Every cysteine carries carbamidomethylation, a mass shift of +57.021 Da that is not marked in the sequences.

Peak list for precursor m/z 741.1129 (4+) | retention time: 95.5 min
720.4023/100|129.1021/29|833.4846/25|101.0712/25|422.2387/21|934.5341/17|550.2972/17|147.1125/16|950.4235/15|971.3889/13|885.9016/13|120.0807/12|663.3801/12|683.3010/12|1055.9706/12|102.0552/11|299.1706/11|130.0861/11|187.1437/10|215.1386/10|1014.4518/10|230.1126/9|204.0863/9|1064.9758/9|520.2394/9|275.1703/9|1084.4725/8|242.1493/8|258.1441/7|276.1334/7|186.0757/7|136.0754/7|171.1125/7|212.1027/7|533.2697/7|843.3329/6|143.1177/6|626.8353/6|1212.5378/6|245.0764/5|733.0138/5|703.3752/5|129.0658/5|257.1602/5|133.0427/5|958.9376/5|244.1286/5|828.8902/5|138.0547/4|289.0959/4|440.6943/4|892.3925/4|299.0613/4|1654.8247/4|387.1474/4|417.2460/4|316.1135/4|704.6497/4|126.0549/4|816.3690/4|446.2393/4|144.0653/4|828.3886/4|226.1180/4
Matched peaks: 720.4023 [y6] | 129.1021 [y1-H2O] | 833.4846 [y7] | 101.0712 [immonium Q] | 422.2387 [y3] | 934.5341 [y8] | 550.2972 [y4] | 147.1125 [y1] | 950.4235 [b15²⁺] | 971.3889 [b7] | 885.9016 [b14²⁺] | 120.0807 [immonium F] | 663.3801 [y5] | 683.3010 [b5] | 1055.9706 [b17-H2O²⁺] | 102.0552 [immonium E] | 299.1706 [internal GLQ] | 130.0861 [y1-NH3] | 187.1437 [internal TL-CO] | 215.1386 [internal TL] | 1014.4518 [b16²⁺] | 230.1126 [internal QT] | 1064.9758 [b17²⁺] | 520.2394 [b4] | 275.1703 [y2] | 1084.4725 [b8] | 242.1493 [internal QL] | 258.1441 [y2-NH3] | 276.1334 [internal QF] | 136.0754 [immonium Y] | 171.1125 [internal LG] | 212.1027 [internal QT-H2O] | 533.2697 [y4-NH3] | 843.3329 [b6] | 143.1177 [internal LG-CO] | 1212.5378 [b9] | 245.0764 [internal ED] | 703.3752 [y6-NH3] | 257.1602 [y2-H2O] | 133.0427 [immonium C(cam)] | 244.1286 [b2] | 828.8902 [b13²⁺ M+1] | 289.0959 [internal CQ] | 417.2460 [y7²⁺] | 446.2393 [internal GLQF] | 828.3886 [b13²⁺] | 226.1180 [b2-H2O]
Peptide call: KDFEYCQLQSKVEDEQTLGLQFQK (confident, 99%)
Modified residues: only the fixed ones
Chemical formula: C130H201N33O44S
Theoretical neutral mass: 2960.4226 Da
Explained intensity: 87%
Bonds covered: 18 of 23
Protein match: Myosin-3 (MYH3, P11055)
Protein positions: 1084-1107
Organism: Homo sapiens
Measured neutral mass: 2960.422 Da

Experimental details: Sampled organism(s): Homo sapiens. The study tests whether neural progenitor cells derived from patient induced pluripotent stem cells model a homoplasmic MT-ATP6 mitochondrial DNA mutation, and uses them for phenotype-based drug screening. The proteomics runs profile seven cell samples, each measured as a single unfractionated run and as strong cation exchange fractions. Experimental condition: method: strong cation exchange fractionation; extract: strong cation exchange peptide fraction; fraction: SCX fraction 2. Protein digestion was performed with trypsin. Ions fragmented via HCD.